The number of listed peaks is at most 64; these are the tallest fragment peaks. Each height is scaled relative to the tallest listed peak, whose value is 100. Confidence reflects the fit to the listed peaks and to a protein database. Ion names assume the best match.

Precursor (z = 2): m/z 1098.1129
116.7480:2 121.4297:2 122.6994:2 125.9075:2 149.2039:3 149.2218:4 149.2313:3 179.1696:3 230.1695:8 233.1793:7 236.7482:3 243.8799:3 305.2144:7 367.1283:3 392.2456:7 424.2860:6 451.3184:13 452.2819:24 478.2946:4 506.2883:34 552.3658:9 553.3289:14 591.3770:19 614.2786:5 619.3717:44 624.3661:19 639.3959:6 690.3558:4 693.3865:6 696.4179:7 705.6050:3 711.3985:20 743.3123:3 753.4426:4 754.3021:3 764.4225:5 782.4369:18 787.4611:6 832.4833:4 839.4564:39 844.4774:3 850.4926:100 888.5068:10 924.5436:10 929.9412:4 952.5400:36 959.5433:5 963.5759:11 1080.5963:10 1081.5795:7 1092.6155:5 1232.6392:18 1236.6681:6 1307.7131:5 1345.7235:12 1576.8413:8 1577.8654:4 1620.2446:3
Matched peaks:
305.21 tag ion
392.25 b1+
451.32 y1+
478.29 a2+
506.29 b2+
552.37 y2+
591.38 a3+
619.37 b3+
639.40 y3+
696.42 y4+
753.44 y5+
787.46 b5+
832.48 y6-H2O+
850.49 y6+
888.51 b6+
959.54 b7+
963.58 y7+
1092.62 y8+
1232.64 b10+
1236.67 y10+
1307.71 y11+
1345.72 b11+
1576.84 y14+
Match: [TMTpro]-SNLPATAGSEIPGGSTK[TMTpro] [99%]
Mods: a TMTpro tag on the N-terminus and a TMTpro tag on K17 | Formula: C82[13C]14H161N21[15N]4O32 | Calculated mass: 2194.2091 Da | Cleavages seen: 14 of 16 | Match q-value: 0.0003 | Measured neutral mass: 2194.211 Da | Order taken from the database: P4-A5, G8-S9

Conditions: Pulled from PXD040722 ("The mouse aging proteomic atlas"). The sample comes from Mus musculus. The digestion used trypsin. MS used: Orbitrap Fusion Lumos.